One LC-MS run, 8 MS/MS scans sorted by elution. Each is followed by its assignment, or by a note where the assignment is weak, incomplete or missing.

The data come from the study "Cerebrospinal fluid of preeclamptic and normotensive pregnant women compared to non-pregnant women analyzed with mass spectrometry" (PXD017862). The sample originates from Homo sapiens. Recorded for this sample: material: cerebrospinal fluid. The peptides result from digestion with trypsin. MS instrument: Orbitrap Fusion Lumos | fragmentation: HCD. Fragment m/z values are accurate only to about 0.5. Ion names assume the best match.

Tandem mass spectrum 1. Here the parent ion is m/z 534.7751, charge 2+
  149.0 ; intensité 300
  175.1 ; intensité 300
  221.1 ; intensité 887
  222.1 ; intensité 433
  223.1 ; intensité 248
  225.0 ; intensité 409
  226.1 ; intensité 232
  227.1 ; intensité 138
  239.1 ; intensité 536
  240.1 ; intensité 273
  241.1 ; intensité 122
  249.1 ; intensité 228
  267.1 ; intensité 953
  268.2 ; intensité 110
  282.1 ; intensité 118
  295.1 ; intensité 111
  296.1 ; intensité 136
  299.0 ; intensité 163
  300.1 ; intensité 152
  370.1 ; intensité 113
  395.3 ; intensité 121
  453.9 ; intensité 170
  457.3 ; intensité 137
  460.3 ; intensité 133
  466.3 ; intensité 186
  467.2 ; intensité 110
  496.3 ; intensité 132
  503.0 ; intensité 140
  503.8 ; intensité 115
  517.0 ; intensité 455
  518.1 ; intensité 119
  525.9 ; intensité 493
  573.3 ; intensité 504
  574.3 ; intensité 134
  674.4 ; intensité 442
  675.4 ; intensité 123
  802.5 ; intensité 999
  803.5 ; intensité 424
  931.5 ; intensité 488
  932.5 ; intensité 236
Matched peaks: 175.1 -> y1; 239.1 -> a2; 249.1 -> b2-H2O; 267.1 -> b2; 395.3 -> b3; 466.3 -> y8^2+; 496.3 -> b4; 525.9 -> p-H2O^2+; 573.3 -> y5; 574.3 -> y5 isotope; 674.4 -> y6; 675.4 -> y6 isotope; 802.5 -> y7; 803.5 -> y7 isotope; 931.5 -> y8; 932.5 -> y8 isotope
ID: HEKTPVSDR
Confidence: 99%
Modified residues: none; Neutral mass: 1067.536 Da

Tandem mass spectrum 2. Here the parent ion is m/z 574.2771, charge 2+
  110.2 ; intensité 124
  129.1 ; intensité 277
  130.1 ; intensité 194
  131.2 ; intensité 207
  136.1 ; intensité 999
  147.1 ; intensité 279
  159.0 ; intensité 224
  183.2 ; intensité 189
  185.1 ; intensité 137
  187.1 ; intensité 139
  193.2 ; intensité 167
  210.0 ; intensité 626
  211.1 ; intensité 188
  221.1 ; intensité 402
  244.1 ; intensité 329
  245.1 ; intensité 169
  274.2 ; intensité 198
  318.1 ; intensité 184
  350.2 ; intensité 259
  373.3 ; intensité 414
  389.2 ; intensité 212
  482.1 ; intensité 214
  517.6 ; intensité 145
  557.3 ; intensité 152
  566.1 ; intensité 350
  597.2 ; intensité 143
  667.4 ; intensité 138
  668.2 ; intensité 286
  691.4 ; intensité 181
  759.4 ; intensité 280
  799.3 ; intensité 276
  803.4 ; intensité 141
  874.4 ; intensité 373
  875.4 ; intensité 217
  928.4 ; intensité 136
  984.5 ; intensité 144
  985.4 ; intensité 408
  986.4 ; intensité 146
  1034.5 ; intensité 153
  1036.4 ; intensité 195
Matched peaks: 129.1 -> y1-H2O; 147.1 -> y1; 274.2 -> b2; 373.3 -> y3; 566.1 -> p-NH3^2+; 803.4 -> y7; 874.4 -> y8; 875.4 -> y8 isotope; 984.5 -> b9-NH3; 1034.5 -> y9
ID: IC[Carbamidomethyl]AMEGLPQ[Deamidated]K
Confidence: 98%
Modified residues: carbamidomethylation on C2 and deamidation on Q9; Neutral mass: 1146.540 Da

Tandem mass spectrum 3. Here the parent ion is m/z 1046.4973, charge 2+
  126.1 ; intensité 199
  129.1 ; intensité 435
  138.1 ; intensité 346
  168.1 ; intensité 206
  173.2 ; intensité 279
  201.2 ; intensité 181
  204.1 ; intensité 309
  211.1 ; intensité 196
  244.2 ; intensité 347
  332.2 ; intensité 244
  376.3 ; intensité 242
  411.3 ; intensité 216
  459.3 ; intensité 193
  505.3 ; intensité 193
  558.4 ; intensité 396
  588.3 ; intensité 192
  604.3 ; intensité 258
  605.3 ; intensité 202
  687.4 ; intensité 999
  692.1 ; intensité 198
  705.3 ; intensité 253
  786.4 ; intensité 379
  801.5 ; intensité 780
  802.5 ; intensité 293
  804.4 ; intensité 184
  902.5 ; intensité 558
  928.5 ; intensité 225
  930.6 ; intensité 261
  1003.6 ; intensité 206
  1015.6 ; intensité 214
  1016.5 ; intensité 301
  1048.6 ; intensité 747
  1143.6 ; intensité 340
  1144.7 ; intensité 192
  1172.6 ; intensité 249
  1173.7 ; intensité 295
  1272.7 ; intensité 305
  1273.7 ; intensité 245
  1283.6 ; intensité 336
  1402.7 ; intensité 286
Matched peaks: 459.3 -> y4-NH3; 505.3 -> b4; 588.3 -> y5-NH3; 604.3 -> b5; 786.4 -> b7-H2O; 804.4 -> b7; 902.5 -> y8; 1015.6 -> y9; 1172.6 -> b11-H2O; 1173.7 -> y11
ID: EC[Carbamidomethyl]SKVLSDSALEAPEATER
Confidence: 85%
Modified residues: carbamidomethylation on C2; Neutral mass: 2090.980 Da

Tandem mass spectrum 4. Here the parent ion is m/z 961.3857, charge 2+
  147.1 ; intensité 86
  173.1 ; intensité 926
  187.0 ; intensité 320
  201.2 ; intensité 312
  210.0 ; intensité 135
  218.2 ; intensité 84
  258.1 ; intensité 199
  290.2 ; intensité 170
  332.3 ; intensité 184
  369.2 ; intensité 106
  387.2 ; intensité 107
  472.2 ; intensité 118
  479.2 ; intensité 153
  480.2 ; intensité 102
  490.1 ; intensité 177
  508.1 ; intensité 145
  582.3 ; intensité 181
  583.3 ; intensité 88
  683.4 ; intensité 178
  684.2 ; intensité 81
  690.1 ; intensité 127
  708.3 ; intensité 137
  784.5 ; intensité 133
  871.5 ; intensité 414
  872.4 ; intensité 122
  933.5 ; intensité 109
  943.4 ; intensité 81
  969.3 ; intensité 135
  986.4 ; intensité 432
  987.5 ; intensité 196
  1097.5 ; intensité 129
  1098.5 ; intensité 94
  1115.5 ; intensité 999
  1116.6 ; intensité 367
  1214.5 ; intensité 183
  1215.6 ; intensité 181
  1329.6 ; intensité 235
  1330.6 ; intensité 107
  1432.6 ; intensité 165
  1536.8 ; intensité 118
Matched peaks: 147.1 -> y1; 173.1 -> a2; 201.2 -> b2; 218.2 -> y2; 258.1 -> b3; 332.3 -> y3; 369.2 -> b4-H2O; 387.2 -> b4; 472.2 -> b5-H2O; 479.2 -> y4; 490.1 -> b5; 582.3 -> y5; 583.3 -> y5 isotope; 683.4 -> y6; 684.2 -> y6 isotope; 708.3 -> b7; 784.5 -> y7; 871.5 -> y8; 872.4 -> y8 isotope; 986.4 -> y9; 987.5 -> y9 isotope; 1097.5 -> y10-H2O; 1115.5 -> y10; 1116.6 -> y10 isotope; 1214.5 -> y11; 1329.6 -> y12; 1330.6 -> y12 isotope; 1432.6 -> y13
ID: SLGECCDVEDSTTCFNAK
Confidence: 99%
Modified residues: none; Neutral mass: 1920.757 Da

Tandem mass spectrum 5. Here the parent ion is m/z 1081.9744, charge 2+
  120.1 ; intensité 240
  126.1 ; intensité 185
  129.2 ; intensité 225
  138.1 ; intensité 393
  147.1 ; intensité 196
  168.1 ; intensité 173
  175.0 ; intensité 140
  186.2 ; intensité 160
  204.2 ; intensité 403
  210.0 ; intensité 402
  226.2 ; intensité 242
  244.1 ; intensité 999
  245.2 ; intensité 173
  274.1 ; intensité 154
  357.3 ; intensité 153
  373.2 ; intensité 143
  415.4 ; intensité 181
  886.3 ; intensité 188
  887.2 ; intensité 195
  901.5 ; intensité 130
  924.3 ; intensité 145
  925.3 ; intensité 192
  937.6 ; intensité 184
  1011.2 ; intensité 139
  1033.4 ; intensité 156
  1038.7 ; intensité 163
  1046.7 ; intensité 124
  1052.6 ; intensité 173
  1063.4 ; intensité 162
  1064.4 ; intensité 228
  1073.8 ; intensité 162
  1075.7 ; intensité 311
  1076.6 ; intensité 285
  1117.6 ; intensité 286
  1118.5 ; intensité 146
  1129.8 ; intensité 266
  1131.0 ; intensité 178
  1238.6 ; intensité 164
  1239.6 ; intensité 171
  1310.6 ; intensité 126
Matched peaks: 129.2 -> y1-H2O; 147.1 -> y1; 373.2 -> b3; 886.3 -> b7-H2O; 1064.4 -> b8
ID: FPKWNAC[Carbamidomethyl]C[Carbamidomethyl]ESEMSFQLK isolated at M+1
Confidence: 10%
Could also be: FPKWN[Deamidated]AC[Carbamidomethyl]C[Carbamidomethyl]ESEMSFQLK (10%); FPKWNAC[Carbamidomethyl]C[Carbamidomethyl]ESEMSFQ[Deamidated]LK (10%)
Either deamidation, or the instrument picked a heavier isotope.
Neutral mass: 2161.934 Da (M+1 peak)

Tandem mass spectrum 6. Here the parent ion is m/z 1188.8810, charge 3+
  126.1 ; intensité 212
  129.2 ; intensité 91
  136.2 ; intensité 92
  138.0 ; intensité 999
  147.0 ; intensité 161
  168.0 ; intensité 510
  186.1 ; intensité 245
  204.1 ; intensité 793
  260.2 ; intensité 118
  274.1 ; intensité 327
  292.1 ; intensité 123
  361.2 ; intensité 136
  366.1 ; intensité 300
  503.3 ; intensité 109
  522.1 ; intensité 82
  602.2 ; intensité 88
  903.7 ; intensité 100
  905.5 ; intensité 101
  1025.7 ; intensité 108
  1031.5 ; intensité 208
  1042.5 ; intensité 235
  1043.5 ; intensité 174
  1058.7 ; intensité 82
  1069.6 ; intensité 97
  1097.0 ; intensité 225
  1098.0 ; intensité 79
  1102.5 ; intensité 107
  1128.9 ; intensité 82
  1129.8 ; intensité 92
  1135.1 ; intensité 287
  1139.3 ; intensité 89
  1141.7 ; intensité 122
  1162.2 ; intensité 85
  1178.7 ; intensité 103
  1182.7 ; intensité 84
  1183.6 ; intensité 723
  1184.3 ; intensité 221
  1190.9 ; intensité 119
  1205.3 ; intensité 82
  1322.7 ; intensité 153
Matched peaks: 129.2 -> y1-H2O; 136.2 -> imm Y; 147.0 -> y1; 260.2 -> y2; 361.2 -> y3; 503.3 -> b4; 602.2 -> b5; 905.5 -> y8; 1042.5 -> y9; 1043.5 -> y9 isotope; 1069.6 -> y18^2+; 1102.5 -> y27^3+ or b27^3+; 1139.3 -> b18^2+; 1141.7 -> y10
ID: YPNQVYYRPMDEYSNQNNFVHDCVNITIK
Confidence: 90%
Modified residues: none; Neutral mass: 3563.621 Da

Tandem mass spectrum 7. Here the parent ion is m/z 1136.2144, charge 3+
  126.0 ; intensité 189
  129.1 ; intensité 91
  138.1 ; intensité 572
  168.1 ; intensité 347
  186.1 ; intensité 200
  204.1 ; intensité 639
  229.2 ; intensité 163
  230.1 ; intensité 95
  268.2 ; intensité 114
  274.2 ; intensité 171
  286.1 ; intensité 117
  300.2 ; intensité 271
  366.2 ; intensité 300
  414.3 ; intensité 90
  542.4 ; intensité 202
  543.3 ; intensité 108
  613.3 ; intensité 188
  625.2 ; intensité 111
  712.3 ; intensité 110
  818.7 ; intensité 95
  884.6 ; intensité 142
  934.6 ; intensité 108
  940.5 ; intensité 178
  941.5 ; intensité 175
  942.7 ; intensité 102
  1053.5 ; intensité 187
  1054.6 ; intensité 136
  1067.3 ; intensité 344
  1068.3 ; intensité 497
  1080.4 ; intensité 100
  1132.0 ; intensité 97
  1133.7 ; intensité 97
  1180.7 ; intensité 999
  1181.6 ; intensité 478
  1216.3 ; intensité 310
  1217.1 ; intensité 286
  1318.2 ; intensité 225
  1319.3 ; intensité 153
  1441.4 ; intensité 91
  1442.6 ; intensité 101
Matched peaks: 138.1 -> y2^2+; 229.2 -> b2; 274.2 -> y2; 300.2 -> b3; 542.4 -> y5; 613.3 -> y6; 625.2 -> b6-NH3; 712.3 -> y7; 818.7 -> y16^2+; 940.5 -> y9; 1053.5 -> y10; 1054.6 -> y10 isotope; 1067.3 -> y21^2+; 1132.0 -> y22^2+; 1442.6 -> b14
ID: VQ[Deamidated]ALNDMGFAPEPAVVMGHSGEDLPMVAPGNVR
Confidence: 45%
Neutral mass: 3405.621 Da

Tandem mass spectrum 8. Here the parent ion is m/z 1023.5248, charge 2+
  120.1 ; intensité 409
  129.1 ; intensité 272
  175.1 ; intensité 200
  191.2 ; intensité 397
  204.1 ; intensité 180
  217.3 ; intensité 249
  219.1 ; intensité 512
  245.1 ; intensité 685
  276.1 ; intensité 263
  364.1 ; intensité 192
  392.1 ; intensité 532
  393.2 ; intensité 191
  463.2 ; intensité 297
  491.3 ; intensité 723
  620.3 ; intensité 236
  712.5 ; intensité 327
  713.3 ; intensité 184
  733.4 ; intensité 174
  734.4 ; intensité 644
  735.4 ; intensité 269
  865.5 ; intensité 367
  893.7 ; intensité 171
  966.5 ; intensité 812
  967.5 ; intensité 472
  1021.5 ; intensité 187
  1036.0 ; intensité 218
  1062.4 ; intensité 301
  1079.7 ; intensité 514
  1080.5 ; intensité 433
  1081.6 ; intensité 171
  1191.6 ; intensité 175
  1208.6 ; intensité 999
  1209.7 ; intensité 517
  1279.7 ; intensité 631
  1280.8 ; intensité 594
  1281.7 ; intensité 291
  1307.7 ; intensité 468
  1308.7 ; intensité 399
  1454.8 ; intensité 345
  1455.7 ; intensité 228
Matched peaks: 120.1 -> imm F; 175.1 -> y1; 191.2 -> a2; 219.1 -> b2; 620.3 -> y5-NH3; 734.4 -> y6; 735.4 -> y6 isotope; 865.5 -> y7; 966.5 -> y8; 1079.7 -> y9; 1191.6 -> y10-NH3; 1208.6 -> y10; 1209.7 -> y10 isotope; 1307.7 -> y11; 1308.7 -> y11 isotope; 1454.8 -> y12; 1455.7 -> y12 isotope
ID: AFQ[Deamidated]PFFVELTMPYSVIR
Confidence: 40%
Neutral mass: 2045.035 Da